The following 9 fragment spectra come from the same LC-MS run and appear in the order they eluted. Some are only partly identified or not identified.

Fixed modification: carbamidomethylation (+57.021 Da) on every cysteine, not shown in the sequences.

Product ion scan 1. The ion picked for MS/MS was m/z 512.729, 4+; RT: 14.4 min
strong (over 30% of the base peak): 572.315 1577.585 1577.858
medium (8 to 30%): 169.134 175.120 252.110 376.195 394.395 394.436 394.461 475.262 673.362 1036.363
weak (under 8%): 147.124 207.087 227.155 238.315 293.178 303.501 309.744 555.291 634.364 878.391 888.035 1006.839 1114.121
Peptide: HNQSNHQDNNDATPVNSR
Probability correct: 90%
Mods: none; Formula: C79H122N32O33; Calculated mass: 2046.8852 Da; Backbone bonds with an ion: 6 of 17; Observed mass: 2046.887 Da
Identified fragments: y_1 175.120, b_2 252.110, y_3 376.195, y_4 475.262, y_5-NH3 555.291, y_5 572.315, y_6 673.362

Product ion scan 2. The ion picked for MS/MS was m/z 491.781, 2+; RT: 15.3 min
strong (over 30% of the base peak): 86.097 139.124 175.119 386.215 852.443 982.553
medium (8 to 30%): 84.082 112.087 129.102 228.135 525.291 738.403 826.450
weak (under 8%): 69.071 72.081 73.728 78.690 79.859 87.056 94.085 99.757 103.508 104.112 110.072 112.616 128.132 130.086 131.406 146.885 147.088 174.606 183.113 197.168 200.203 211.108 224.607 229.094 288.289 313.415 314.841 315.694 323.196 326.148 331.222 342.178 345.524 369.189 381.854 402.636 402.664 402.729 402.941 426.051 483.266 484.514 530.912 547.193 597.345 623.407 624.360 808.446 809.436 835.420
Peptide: INNVRPNR
Probability correct: 90%
Mods: none; Formula: C40H71N17O12; Calculated mass: 981.5468 Da; Backbone bonds with an ion: 4 of 7; Observed mass: 981.547 Da
Identified fragments: immonium V 72.081, immonium L/I 86.097, immonium N 87.056, immonium R-NH3 112.087, y_1 175.119, b_2-NH3 211.108, b_2 228.135, internal NN 229.094, b_3 342.178, y_3-NH3 369.189, y_3 386.215, parent-NH3++ 483.266, y_4-NH3 525.291, b_5 597.345, y_5-NH3 624.360, y_6-NH3 738.403, b_7 808.446, y_7-NH3 852.443, parent 982.553

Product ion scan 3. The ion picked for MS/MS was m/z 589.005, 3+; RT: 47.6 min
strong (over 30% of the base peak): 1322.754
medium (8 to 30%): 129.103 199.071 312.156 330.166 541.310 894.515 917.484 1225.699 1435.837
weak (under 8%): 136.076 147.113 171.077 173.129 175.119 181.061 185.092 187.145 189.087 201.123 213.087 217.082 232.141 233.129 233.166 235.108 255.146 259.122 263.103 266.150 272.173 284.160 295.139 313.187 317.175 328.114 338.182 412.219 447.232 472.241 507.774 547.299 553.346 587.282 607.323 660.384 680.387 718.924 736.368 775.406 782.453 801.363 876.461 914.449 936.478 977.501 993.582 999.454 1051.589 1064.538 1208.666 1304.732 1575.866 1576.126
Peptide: ESLLPSQVTLRPTAPR
Probability correct: 90%
Mods: none; Formula: C77H133N23O24; Calculated mass: 1763.9894 Da; Backbone bonds with an ion: 7 of 15; Observed mass: 1763.993 Da
Identified fragments: internal SL-CO 173.129, y_1 175.119, internal PS 185.092, a_2 189.087, b_2-H2O 199.071, internal SL 201.123, b_2 217.082, y_2-NH3 255.146, y_2 272.173, b_3-H2O 312.156, b_3 330.166, internal PSQV 412.219, y_5 541.310, y_6-NH3 680.387, y_8-NH3 894.515, y_9-NH3 993.582, y_11-NH3 1208.666, y_11 1225.699, b_12-NH3 1304.732, y_12 1322.754, y_13 1435.837

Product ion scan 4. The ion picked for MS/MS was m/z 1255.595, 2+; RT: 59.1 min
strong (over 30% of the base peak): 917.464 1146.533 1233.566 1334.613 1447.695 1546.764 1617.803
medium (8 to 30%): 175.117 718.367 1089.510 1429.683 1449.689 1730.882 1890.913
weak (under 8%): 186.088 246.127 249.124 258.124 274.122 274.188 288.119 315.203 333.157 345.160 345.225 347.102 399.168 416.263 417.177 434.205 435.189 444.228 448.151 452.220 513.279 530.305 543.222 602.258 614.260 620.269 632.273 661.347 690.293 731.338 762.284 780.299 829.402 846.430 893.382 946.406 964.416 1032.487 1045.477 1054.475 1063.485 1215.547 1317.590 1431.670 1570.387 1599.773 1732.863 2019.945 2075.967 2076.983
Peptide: GQFTGECIAVLTSGGDAQGMNAAVR
Probability correct: 99%
Mods: only the fixed ones; Formula: C103H168N32O37S2; Calculated mass: 2509.1690 Da; Backbone bonds with an ion: 23 of 24; Observed mass: 2509.175 Da
Identified fragments: y_1 175.117, b_2 186.088, internal CI-CO 246.127, internal FT 249.124, internal CI 274.122, y_2 274.188, internal TGE 288.119, b_3 333.157, internal CIA 345.160, y_3 345.225, internal GEC 347.102, y_4 416.263, b_4-NH3 417.177, b_4 434.205, internal FTGE 435.189, internal CIAV 444.228, internal TGEC 448.151, y_5-NH3 513.279, y_5 530.305, b_6-H2O 602.258, b_6 620.269, y_6 661.347, y_7 718.367, b_7-H2O 762.284, b_7 780.299, y_8-NH3 829.402, y_8 846.430, b_8 893.382, y_9 917.464, b_9-H2O 946.406, b_9 964.416, y_10 1032.487, b_10-H2O 1045.477, b_10 1063.485, y_11 1089.510, y_12 1146.533, y_13-H2O 1215.547, y_13 1233.566, y_14-NH3 1317.590, y_14 1334.613, y_15-H2O 1429.683, y_15 1447.695, y_16 1546.764, y_17 1617.803, y_18 1730.882, y_19 1890.913, y_20 2019.945, y_21 2076.983

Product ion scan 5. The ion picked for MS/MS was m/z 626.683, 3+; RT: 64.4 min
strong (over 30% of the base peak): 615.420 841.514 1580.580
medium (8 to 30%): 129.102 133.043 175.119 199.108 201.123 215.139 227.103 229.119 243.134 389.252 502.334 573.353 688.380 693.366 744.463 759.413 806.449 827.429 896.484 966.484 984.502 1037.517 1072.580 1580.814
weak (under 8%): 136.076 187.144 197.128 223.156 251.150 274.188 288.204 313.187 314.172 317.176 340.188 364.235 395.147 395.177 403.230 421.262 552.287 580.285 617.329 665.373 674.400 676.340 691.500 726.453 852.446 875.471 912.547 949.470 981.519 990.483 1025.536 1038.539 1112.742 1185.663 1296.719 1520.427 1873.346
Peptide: NSQLHLLCAPELLTLR
Probability correct: 99%
Mods: only the fixed ones; Formula: C82H140N24O24S; Calculated mass: 1877.0193 Da; Backbone bonds with an ion: 11 of 15; Observed mass: 1877.027 Da
Identified fragments: immonium C(cam) 133.043, y_1 175.119, internal LT-CO 187.144, internal LT-H2O 197.128, internal PE-CO 199.108, internal LT 215.139, internal LH-CO 223.156, internal PE 227.103, internal LH 251.150, y_2 288.204, internal PEL 340.188, internal LHL 364.235, y_3 389.252, y_7++ 421.262, y_4 502.334, a_5 552.287, b_5 580.285, y_5 615.420, a_6 665.373, b_6-NH3 676.340, b_6 693.366, y_6-H2O 726.453, y_6 744.463, b_7 806.449, y_7 841.514, y_8 912.547, b_8-NH3 949.470, b_8 966.484, b_9 1037.517, y_9 1072.580, y_10 1185.663
Looks chimeric with: ELLDRLEDHADWLVR, charge 3, m/z 627.33; its peaks: b_2 243.134, y_2 274.188, y_4 573.353, y_5 688.380, y_6 759.413, b_8 984.502

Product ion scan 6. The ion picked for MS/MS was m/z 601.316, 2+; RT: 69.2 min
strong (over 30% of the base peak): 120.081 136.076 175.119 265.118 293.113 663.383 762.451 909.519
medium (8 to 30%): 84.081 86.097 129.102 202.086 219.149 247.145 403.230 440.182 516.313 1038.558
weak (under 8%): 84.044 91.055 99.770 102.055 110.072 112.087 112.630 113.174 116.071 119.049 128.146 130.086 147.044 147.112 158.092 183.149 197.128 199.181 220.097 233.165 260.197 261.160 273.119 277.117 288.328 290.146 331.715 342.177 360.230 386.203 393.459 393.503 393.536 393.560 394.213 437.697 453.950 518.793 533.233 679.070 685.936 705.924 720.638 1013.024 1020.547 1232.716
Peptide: YEFVFLIDR
Probability correct: 99%
Mods: none; Formula: C59H84N12O15; Calculated mass: 1200.6179 Da; Backbone bonds with an ion: 8 of 8; Observed mass: 1200.617 Da
Identified fragments: immonium E-H2O 84.044, immonium L/I 86.097, immonium E 102.055, immonium R-NH3 112.087, immonium F 120.081, immonium Y 136.076, y_1-NH3 158.092, y_1 175.119, internal FV-CO 219.149, internal FL-CO 233.165, internal FV 247.145, internal FL 261.160, a_2 265.118, y_2-NH3 273.119, internal EF 277.117, y_2 290.146, b_2 293.113, internal VFL 360.230, y_3-NH3 386.203, internal FVF 394.213, y_3 403.230, b_3 440.182, y_4 516.313, y_5 663.383, y_6 762.451, y_7 909.519, y_8-H2O 1020.547, y_8 1038.558

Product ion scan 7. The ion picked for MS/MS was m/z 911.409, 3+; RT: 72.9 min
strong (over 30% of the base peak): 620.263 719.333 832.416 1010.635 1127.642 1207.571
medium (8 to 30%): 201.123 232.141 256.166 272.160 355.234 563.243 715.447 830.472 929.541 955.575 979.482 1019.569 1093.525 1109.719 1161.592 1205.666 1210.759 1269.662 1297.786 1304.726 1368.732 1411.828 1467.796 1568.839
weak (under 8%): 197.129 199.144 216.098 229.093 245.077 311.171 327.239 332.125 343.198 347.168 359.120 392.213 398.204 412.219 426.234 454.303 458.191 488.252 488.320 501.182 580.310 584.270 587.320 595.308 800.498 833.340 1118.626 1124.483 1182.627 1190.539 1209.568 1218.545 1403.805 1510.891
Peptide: TVAATCMSFVDENVNNFLVGSEDGR
Probability correct: 90%
Mods: only the fixed ones; Formula: C114H178N32O42S2; Calculated mass: 2731.2218 Da; Backbone bonds with an ion: 12 of 24; Observed mass: 2731.205 Da
Identified fragments: b_2 201.123, y_2 232.141, b_3 272.160, b_4 343.198, y_3 347.168, internal DEN 359.120, b_5-H2O 426.234, internal VDEN 458.191, y_5 563.243, y_6 620.263, y_7 719.333, y_8 832.416, y_9 979.482, y_10 1093.525, y_11-NH3 1190.539, y_11 1207.571
Looks chimeric with: DSFPSGNLDSPTGDTIPTVDNISILR, charge 3, m/z 911.12; its peaks: y_4 488.320, y_6 715.447, y_7 830.472, y_8 929.541, y_10 1127.642

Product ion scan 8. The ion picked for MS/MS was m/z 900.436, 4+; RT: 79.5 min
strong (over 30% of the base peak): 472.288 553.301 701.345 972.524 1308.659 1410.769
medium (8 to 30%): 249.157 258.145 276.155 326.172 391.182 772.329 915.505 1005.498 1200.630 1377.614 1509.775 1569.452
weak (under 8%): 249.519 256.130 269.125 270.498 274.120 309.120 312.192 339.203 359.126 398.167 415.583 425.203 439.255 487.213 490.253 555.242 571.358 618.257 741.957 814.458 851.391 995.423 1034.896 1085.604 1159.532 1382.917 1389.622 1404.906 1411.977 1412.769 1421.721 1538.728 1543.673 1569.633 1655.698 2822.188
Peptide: NATEAMTAADDWLSIPQLIRPEEMVDPNVDEK
Probability correct: 60%
Observed mass: 3597.715 Da
Identified fragments: y_2-H2O 258.145, b_3-H2O 269.125, y_2 276.155, internal IPQ 339.203, y_3 391.182, b_4-H2O 398.167, b_5 487.213, y_4 490.253, internal PNVDE 555.242, b_6 618.257, y_6 701.345, b_8-H2O 772.329

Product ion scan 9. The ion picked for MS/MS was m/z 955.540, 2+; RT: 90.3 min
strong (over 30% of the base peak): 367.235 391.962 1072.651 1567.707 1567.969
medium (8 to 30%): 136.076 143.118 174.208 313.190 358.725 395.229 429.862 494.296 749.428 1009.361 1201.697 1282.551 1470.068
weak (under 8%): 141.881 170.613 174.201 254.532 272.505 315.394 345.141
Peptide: [Gln->pyro-Glu]-QIGIVSQEPILFNISLR
Probability correct: 90%
Mods: cyclisation to pyroglutamate on the N-terminus; Formula: C88H144N22O25; Calculated mass: 1909.0673 Da; Backbone bonds with an ion: 5 of 16; Observed mass: 1909.065 Da
Identified fragments: internal SQE 345.141, a_4 367.235, b_4 395.229, b_5 494.296, y_6 749.428, y_9 1072.651, y_10 1201.697

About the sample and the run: Sample species: Schistosoma mansoni. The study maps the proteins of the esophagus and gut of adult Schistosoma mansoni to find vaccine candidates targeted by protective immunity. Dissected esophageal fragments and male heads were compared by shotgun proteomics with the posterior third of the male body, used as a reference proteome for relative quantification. Proteins were proteolysed with trypsin.